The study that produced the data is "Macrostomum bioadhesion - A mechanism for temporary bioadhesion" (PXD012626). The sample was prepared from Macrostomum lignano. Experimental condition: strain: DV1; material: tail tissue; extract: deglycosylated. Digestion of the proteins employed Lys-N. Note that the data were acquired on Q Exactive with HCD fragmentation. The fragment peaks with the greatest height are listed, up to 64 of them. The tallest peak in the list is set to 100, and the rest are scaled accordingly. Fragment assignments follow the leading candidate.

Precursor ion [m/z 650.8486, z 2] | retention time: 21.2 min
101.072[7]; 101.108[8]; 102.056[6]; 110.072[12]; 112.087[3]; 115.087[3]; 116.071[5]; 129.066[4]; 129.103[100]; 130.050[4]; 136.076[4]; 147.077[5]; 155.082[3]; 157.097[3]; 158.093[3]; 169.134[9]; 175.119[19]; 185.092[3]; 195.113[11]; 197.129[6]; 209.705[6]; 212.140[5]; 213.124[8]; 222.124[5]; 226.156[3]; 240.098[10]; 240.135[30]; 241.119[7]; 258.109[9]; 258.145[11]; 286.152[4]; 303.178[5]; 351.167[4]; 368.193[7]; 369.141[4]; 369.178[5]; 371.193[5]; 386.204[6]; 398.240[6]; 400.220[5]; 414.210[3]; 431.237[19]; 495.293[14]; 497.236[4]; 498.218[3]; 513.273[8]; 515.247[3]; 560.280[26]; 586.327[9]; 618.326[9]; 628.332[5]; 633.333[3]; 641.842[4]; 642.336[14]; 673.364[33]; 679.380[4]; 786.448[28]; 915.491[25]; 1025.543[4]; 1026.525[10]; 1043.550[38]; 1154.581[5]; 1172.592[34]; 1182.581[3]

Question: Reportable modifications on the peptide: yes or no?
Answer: No modifications to list.

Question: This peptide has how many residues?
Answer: The peptide has 10 residues.

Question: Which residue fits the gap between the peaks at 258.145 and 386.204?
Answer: Here the gap is 128.059, a match for glutamine (Q) with its residue mass of 128.059.

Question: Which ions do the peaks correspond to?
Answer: 175.119 -> y1; 303.178 -> y2; 431.237 -> y3; 560.280 -> y4; 673.364 -> y5; 786.448 -> y6; 915.491 -> y7; 1043.550 -> y8; 1172.592 -> y9; 258.145 -> b2; 386.204 -> b3; 515.247 -> b4; 628.332 -> b5; 158.093 -> y1-NH3; 286.152 -> y2-NH3; 414.210 -> y3-NH3; 1025.543 -> y8-H2O; 1026.525 -> y8-NH3; 513.273 -> y8-H2O 2+; 1154.581 -> y9-H2O; 240.135 -> b2-H2O; 241.119 -> b2-NH3; 368.193 -> b3-H2O; 369.178 -> b3-NH3; 497.236 -> b4-H2O; 498.218 -> b4-NH3; 101.108 -> a1; 641.842 -> parent-H2O 2+; 642.336 -> parent-NH3 2+; 240.098 -> internal-EQ-H2O; 258.109 -> internal-EQ; 371.193 -> internal-QEL; 101.072 -> Q immonium; 102.056 -> E immonium; 112.087 -> R-NH3 immonium

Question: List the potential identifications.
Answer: KEQELLEQQR [99%]

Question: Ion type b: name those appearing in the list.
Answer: b2, b3, b4 and b5.

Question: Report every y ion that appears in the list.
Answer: y1, y2, y3, y4, y5, y6, y7, y8 and y9.

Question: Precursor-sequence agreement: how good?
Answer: With a calculated m/z of 650.8464, the error comes to +3.4 ppm.